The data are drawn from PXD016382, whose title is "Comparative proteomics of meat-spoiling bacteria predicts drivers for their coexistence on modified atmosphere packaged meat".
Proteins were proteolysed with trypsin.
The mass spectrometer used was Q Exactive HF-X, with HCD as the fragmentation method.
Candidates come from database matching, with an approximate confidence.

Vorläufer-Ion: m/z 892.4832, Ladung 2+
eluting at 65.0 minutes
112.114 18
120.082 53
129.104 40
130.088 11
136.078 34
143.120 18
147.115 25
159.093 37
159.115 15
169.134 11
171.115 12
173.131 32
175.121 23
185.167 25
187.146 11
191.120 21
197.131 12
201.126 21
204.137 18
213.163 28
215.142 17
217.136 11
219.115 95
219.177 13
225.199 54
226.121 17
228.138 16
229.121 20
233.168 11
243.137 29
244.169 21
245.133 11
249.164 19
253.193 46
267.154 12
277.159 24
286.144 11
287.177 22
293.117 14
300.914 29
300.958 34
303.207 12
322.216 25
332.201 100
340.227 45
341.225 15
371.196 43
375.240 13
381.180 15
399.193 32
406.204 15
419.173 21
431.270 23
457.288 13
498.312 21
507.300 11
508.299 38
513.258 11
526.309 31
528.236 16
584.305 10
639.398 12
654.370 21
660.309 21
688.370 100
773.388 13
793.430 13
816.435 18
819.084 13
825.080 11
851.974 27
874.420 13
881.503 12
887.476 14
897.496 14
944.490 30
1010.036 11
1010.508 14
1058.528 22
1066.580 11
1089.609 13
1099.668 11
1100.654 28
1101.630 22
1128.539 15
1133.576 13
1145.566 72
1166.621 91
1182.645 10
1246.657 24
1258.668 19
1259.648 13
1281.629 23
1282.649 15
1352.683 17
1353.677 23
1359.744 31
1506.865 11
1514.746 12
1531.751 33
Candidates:
1. (+26.02)-ILSWLSNGAQPSETVR | high, 85%
2. something else | very low, 15%
Modifications: an acetaldehyde adduct on the N-terminus; Bonds covered: 11 of 15
Marked peaks: y6 688.370, y11 1145.566, a2 225.199, b2 253.193, b3 340.227, b4-H2O 508.299, Imm-W 159.093, y14 1531.751, b4 526.309, y9 944.490, b3-H2O 322.216, y1 175.121, y10 1058.528, a4 498.312, y12 1258.668, a1 112.114, y7 816.435, y11-NH3 1128.539, b8 897.496, y8 887.476, y3 375.240, y14-NH3 1514.746, b5 639.398